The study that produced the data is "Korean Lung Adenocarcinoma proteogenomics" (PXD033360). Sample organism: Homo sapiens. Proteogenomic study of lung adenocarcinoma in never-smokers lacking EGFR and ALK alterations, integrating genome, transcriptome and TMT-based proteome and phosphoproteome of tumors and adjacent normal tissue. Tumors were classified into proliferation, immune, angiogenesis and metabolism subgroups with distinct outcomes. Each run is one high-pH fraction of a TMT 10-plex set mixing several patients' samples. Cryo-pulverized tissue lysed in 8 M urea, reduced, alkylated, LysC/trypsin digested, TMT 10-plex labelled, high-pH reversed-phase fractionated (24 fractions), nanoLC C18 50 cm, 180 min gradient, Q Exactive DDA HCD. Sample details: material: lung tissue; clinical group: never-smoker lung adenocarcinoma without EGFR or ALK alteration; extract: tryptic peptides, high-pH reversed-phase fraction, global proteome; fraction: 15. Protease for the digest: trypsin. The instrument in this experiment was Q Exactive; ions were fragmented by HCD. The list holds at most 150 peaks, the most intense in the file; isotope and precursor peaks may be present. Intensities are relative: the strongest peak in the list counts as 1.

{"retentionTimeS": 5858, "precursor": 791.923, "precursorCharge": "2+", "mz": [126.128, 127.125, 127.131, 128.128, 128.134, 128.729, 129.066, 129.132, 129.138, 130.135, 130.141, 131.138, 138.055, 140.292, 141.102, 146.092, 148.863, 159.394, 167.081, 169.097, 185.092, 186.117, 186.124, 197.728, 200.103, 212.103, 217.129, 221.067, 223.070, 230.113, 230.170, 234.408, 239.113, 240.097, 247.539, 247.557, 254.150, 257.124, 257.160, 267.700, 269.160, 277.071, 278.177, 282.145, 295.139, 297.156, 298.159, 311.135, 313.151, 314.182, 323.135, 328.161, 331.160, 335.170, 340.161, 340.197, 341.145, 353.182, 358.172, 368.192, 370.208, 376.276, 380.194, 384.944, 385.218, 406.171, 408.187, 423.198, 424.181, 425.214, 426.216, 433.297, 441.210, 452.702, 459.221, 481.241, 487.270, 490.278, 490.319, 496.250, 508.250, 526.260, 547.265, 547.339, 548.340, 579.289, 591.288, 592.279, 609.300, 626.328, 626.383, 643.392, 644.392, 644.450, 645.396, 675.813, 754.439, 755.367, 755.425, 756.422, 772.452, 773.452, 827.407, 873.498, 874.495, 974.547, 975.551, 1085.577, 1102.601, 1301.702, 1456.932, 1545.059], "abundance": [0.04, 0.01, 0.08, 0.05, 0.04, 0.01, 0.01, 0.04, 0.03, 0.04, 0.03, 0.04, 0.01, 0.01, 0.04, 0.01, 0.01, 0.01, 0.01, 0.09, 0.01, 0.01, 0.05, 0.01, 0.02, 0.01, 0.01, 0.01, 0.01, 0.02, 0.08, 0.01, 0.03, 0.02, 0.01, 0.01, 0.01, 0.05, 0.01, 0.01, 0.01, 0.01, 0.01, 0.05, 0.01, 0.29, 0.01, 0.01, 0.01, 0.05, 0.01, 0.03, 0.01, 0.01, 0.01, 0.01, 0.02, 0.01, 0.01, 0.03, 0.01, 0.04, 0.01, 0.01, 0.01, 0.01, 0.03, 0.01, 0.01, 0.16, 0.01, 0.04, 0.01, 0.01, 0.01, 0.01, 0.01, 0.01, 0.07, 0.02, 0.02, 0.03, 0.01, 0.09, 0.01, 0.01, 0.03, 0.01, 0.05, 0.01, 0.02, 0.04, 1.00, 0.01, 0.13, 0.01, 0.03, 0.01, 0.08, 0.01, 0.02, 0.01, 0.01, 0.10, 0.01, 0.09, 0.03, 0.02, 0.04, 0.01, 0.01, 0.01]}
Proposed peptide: (ac)-AAPAQQTTQPGGGK(tmt) (99%)
Calculated monoisotopic mass: 1581.8314 Da
Intensity explained: 84%
Cleavages seen: 12 of 13
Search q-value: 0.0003
From protein: THUMP domain-containing protein 1 (THUMPD1, Q9NXG2)
Protein positions: 2-15
Precursor neutral mass: 1581.831 Da
Peak assignments: y1 376.276; y2 433.297; y3 490.319; y4 547.339; y5 644.392; y6 772.452; y7 873.498; y8 974.547; y9 1102.601; y11 1301.702; b2 185.092; b3 282.145; b4 353.182; b5 481.241; b6 609.300; y6-NH3 755.425; y9-NH3 1085.577; b2-H2O 167.081; b4-H2O 335.170; b6-H2O 591.288; a3 254.150; int AP-CO 141.102; int AP 169.097; int AQ 200.103; int PGG 212.103; int QT 230.113; int QQ 257.124; int PAQ 297.156; int QTT-H2O 313.151; int AQQ 328.161; int QTT 331.160; int QPGG 340.161; int QQT 358.172; int APAQ 368.192; int PAQQ 425.214; int QQTT 459.221; int PAQQT 526.260; intact tag 230.170; reporter ion 126.128; reporter ion 127.125; reporter ion 127.131; reporter ion 128.128; reporter ion 128.134; reporter ion 129.132; reporter ion 129.138; reporter ion 130.135; reporter ion 130.141; reporter ion 131.138; int PAQ isotope 298.159; int PAQQ isotope 426.216; y4 isotope 548.340; y5 isotope 645.396; y6-NH3 isotope 756.422; y6 isotope 773.452; y7 isotope 874.495; y8 isotope 975.551